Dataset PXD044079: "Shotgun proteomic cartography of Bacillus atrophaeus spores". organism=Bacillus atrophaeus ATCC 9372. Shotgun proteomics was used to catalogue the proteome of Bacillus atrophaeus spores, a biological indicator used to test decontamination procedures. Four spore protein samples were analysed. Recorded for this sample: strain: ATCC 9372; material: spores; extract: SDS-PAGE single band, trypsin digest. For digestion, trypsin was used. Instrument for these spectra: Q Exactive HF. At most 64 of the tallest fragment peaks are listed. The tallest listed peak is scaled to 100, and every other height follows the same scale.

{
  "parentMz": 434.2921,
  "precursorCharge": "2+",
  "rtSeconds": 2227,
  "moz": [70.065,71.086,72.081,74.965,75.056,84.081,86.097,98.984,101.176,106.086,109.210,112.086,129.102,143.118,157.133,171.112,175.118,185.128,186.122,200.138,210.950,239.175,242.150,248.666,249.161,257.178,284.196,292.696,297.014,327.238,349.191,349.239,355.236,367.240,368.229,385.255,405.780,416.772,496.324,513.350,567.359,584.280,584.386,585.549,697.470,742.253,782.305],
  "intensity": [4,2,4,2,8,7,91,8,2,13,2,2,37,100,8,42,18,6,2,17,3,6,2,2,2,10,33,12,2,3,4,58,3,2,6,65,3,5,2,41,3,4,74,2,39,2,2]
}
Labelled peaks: {"y1 +R": 175.12, "y3 +PL": 385.26, "y4 +K": 513.35, "y4++": 257.18, "y5 +A": 584.39, "y5++": 292.70, "y6 +L": 697.47, "y6++": 349.24, "y7++ +I": 405.78, "b2 +GI": 171.11, "b3 +L": 284.20, "b4 +A": 355.24, "y3-NH3": 368.23, "y4-NH3": 496.32, "y4-NH3++": 248.67, "y5-NH3": 567.36, "a2": 143.12, "a4": 327.24, "int LA-CO": 157.13, "int LA": 185.13, "int AK": 200.14, "imm. P": 70.07, "imm. K-NH3": 84.08, "imm. L/I": 86.10, "imm. R-NH3": 112.09}
Match: GILAKPLR
Estimated confidence: 99%
Modified residues: none
Chemical formula: C40H74N12O9
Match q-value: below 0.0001
From protein: DNA-directed RNA polymerase subunit beta' (rpoC, A0ABM5M3F4)
Protein's organism: Bacillus atrophaeus
Precursor neutral mass: 866.570 Da
Order not shown by the fragments: P6-L7